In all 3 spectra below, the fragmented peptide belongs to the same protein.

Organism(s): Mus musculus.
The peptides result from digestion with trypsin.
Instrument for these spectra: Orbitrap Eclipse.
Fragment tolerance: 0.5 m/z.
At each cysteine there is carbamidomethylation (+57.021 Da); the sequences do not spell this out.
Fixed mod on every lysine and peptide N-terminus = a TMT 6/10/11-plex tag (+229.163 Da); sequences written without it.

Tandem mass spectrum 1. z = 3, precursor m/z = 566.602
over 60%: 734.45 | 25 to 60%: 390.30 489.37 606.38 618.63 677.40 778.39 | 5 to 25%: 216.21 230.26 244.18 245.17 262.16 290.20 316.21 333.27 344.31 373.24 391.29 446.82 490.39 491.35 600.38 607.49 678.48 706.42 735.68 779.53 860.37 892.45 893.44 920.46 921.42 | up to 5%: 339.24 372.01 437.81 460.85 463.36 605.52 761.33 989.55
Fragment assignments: 262.16 -> y2 +SR, 333.27 -> y3 +A, 390.30 -> y4 +G, 489.37 -> y5 +V, 778.39 -> y7 +CE, 344.31 -> b1 +N, 491.35 -> b2 +F, 606.38 -> b3 +D, 677.40 -> b4 +A, 734.45 -> b5 +G, 920.46 -> b6 +W, 460.85 -> b6++, 605.52 -> b8++ +CE, 244.18 -> y2-H2O, 373.24 -> y4-NH3, 600.38 -> y6-H2O, 463.36 -> a2, 706.42 -> a5, 245.17 -> y2-NH3 or y5++, 391.29 -> y4 M+1, 490.39 -> y5 M+1, 607.49 -> b3 M+1, 678.48 -> b4 M+1, 779.53 -> y7 M+1, 921.42 -> b6 M+1
Candidate: NFDAGWCEVGASR [confident, 99%]

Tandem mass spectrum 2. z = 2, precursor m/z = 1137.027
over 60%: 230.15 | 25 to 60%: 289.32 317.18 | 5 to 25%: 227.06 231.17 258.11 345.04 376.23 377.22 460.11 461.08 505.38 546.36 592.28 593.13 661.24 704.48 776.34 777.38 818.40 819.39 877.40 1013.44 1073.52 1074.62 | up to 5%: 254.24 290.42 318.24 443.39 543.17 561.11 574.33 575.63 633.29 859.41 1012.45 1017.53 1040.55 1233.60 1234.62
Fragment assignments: 376.23 -> y1 +K, 505.38 -> y2 +E, 592.28 -> y3 +S, 818.40 -> y5 +PE, 1073.52 -> y8 +GPT, 1233.60 -> y9 +C, 317.18 -> b1 +S, 661.24 -> b4 +PCS, 776.34 -> b5 +D, 877.40 -> b6 +T, 1040.55 -> b7 +Y, 704.48 -> y4-NH3, 859.41 -> b6-H2O, 289.32 -> a1, 546.36 -> a3, 633.29 -> a4, 1012.45 -> a7, 377.22 -> y1 M+1, 593.13 -> y3 M+1, 777.38 -> b5 M+1, 1074.62 -> y8 M+1, 1234.62 -> y9 M+1
Candidate: SPCSDTYCGPTPESEK [confident, 99%]

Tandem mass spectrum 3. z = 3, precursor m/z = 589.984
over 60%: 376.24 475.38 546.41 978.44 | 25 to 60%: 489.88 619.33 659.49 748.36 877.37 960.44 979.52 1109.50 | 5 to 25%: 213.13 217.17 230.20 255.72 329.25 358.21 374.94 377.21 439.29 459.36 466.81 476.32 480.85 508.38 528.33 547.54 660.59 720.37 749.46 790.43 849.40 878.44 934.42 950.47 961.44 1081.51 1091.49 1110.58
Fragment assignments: 376.24 -> y1 +K, 475.38 -> y2 +V, 546.41 -> y3 +A, 659.49 -> y4 +L, 790.43 -> y5 +M, 358.21 -> b1 +Q, 459.36 -> b2 +T, 230.20 -> b2++, 619.33 -> b3 +C, 748.36 -> b4 +E, 374.94 -> b4++, 877.37 -> b5 +E, 439.29 -> b5++, 978.44 -> b6 +T, 489.88 -> b6++, 1109.50 -> b7 +M, 528.33 -> y3-H2O, 960.44 -> b6-H2O, 480.85 -> b6-H2O++, 1091.49 -> b7-H2O, 720.37 -> a4, 849.40 -> a5, 950.47 -> a6, 1081.51 -> a7, 377.21 -> y1 M+1, 476.32 -> y2 M+1, 547.54 -> y3 M+1, 660.59 -> y4 M+1, 749.46 -> b4 M+1, 878.44 -> b5 M+1, 961.44 -> b6-H2O M+1, 979.52 -> b6 M+1, 1110.58 -> b7 M+1
Candidate: QTCEETMLAVK [confident, 99%]

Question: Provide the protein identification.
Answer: Carboxypeptidase B (Cpb1, B2RS76).

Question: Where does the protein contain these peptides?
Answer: NFDAGWCEVGASR (251-263), SPCSDTYCGPTPESEK (264-279), QTCEETMLAVK (394-404).

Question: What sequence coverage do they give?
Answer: Residue count: 40 covered of 415 total (10%).